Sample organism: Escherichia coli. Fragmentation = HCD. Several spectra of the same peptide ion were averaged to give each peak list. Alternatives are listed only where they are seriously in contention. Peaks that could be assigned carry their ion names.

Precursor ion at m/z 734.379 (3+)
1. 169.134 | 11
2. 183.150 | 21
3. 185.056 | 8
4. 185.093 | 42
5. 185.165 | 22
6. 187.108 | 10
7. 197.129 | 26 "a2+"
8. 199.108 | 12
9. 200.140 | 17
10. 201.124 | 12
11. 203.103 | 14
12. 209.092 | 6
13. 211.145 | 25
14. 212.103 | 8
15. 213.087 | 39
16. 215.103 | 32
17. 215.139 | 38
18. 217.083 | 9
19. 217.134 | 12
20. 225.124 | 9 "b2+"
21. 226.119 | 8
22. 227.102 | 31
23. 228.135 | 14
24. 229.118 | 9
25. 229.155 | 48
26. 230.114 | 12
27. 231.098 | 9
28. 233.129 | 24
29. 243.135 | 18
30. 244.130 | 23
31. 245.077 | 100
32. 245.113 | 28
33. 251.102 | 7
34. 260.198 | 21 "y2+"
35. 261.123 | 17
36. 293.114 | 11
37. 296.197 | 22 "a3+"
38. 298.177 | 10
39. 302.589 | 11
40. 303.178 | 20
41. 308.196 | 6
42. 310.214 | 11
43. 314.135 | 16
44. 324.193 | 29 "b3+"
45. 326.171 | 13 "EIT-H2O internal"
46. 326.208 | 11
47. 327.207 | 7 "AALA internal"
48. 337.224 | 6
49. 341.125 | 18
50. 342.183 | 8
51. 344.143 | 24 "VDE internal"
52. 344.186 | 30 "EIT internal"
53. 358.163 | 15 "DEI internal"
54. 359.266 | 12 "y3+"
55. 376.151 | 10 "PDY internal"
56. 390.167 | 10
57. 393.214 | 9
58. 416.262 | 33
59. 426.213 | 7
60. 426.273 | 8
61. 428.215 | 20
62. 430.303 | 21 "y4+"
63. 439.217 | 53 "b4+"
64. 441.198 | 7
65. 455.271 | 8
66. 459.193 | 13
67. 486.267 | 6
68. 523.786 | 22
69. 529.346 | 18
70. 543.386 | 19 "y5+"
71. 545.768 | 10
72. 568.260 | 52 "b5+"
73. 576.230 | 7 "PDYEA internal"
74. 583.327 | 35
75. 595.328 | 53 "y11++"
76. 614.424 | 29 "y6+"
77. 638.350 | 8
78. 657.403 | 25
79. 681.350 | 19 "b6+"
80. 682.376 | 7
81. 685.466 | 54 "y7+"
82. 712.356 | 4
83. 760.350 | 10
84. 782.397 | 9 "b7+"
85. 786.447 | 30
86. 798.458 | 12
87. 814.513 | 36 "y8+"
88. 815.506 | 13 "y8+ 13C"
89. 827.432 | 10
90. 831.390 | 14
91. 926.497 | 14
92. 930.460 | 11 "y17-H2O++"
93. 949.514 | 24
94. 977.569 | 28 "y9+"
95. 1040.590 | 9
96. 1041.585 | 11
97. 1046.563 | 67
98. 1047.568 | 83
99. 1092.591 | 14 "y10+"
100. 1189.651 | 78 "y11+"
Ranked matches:
1. Q[-17.0265]LVDEITTEPDYEAALAVLK | 99%
Calculated mass: 2200.1151 Da
Matched intensity: 35%
Backbone bonds with an ion: 16 of 19
Organism: Escherichia coli
Residues the ladder does not order: Q1-L2, T8-E9, L19-K20